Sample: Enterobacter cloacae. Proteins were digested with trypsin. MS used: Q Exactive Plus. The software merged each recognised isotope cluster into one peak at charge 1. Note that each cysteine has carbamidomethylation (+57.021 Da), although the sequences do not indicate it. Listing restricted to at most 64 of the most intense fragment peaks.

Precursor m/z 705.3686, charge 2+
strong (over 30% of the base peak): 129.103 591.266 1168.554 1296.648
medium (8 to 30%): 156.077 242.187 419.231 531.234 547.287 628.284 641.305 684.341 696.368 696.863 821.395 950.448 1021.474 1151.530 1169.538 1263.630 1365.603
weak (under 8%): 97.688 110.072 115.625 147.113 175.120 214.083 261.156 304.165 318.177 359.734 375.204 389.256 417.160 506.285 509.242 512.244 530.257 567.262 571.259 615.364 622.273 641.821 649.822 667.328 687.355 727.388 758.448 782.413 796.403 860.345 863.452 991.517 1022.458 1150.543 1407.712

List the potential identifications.
IKFAEHHQTGNK
Conf.: secure, 99%

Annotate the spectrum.
110.072 is immonium H; 129.103 is y1-H2O; 147.113 is y1; 242.187 is b2; 261.156 is y2; 318.177 is y3; 389.256 is b3; 419.231 is y4; 530.257 is y5-NH3; 547.287 is y5; 667.328 is y6-NH3; 684.341 is y6; 696.368 is precursor-H2O^2; 696.863 is precursor-NH3^2; 821.395 is y7; 863.452 is b7; 950.448 is y8; 991.517 is b8; 1021.474 is y9; 1150.543 is y10-H2O; 1151.530 is y10-NH3; 1168.554 is y10; 1263.630 is b11; 1296.648 is y11

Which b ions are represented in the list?
b2, b3, b7, b8 and b11.